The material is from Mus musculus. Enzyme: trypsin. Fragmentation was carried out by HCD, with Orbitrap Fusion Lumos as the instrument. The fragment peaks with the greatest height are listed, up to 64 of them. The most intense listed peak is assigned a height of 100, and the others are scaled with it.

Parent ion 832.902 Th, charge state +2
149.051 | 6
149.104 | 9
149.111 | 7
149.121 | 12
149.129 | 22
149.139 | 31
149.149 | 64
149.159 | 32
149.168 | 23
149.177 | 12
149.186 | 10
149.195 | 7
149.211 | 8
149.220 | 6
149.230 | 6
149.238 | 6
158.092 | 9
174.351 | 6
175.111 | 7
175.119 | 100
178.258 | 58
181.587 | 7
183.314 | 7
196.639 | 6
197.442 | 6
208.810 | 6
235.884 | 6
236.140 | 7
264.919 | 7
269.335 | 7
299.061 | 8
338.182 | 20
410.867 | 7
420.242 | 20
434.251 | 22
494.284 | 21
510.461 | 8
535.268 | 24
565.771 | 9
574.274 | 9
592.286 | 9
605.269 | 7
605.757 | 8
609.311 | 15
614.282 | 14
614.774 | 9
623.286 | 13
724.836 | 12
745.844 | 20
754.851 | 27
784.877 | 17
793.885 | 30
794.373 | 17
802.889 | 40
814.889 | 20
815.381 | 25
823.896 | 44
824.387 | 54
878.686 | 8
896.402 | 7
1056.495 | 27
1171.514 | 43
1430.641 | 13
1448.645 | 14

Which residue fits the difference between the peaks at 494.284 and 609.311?
The peaks are 115.027 apart, matching aspartate (D) with residue mass 115.027.

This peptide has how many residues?
The peptide has 10 residues.

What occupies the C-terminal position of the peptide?
Arginine, R.

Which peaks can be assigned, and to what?
175.119: y1+, 494.284: y3+, 609.311: y4+, 565.771: y8++, 623.286: y9++, 420.242: b1+, 535.268: b2+, 1056.495: b6+, 1171.514: b7+, 745.844: b9++, 158.092: y1-NH3+, 592.286: y4-NH3+, 614.282: y9-H2O++, 614.774: y9-NH3++, 823.896: precursor-H2O++, 824.387: precursor-NH3++

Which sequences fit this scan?
* (tmtpro)-DDYSRDDYRR, probability 95%

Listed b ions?
b1, b2, b6, b7 and b9.